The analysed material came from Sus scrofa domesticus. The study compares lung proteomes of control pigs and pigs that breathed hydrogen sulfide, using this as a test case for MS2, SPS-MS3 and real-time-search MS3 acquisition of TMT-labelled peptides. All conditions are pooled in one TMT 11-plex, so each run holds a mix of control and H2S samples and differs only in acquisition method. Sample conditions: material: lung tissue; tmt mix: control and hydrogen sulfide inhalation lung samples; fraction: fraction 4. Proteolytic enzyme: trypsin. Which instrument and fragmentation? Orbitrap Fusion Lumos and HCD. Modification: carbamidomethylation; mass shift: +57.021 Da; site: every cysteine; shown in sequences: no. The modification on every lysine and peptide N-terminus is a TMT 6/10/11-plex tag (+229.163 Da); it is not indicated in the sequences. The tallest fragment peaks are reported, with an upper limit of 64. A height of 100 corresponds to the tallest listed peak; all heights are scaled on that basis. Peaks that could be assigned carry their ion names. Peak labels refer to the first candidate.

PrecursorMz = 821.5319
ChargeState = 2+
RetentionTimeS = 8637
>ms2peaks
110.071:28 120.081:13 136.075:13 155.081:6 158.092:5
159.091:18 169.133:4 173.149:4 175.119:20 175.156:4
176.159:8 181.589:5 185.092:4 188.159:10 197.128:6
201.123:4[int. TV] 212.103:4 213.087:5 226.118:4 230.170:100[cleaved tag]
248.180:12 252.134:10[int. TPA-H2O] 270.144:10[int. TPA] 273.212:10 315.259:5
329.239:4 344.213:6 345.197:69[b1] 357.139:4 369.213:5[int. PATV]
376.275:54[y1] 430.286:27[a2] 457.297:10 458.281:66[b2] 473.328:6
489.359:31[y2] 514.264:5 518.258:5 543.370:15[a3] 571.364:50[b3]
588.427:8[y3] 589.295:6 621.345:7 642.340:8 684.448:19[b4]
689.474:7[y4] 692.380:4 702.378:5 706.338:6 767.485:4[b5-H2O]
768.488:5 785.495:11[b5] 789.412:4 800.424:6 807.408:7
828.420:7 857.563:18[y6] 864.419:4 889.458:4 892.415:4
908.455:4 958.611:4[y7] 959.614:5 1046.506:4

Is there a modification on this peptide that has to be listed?
Negative.

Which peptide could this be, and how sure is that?
- DLIITPATVLK (firm)

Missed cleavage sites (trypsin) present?
Missed cleavages: none.